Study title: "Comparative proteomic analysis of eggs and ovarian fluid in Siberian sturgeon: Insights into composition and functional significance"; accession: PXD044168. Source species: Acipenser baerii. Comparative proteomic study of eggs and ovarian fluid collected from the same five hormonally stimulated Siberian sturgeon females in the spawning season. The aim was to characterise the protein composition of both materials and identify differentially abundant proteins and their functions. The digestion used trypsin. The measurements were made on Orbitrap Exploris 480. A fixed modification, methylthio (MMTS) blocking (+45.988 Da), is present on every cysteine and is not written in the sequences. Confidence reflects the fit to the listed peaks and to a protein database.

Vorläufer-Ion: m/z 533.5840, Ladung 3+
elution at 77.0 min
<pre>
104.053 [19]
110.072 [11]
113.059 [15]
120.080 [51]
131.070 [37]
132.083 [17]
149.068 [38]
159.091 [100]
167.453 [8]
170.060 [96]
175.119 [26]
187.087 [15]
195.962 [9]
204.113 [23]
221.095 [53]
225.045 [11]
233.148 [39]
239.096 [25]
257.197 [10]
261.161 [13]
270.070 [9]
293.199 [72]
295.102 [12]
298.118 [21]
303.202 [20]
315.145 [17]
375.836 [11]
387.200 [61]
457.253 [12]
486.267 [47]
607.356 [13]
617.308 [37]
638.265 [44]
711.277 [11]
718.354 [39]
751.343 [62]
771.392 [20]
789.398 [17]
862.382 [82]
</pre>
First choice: LFVDSCVATMVPDR
Match confidence: almost certain, 99%
Modifications: only the fixed ones
Elemental formula: C68H111N17O21S3
Precursor error: -0.1 ppm
Matched intensity: 28%
Fragment assignments:
m/z 387.200: y3
m/z 120.080: F immonium
m/z 486.267: y4
m/z 718.354: y6
m/z 617.308: y5
m/z 175.119: y1
m/z 771.392: y7-H2O
m/z 104.053: M immonium
m/z 789.398: y7
m/z 261.161: b2
m/z 711.277: b6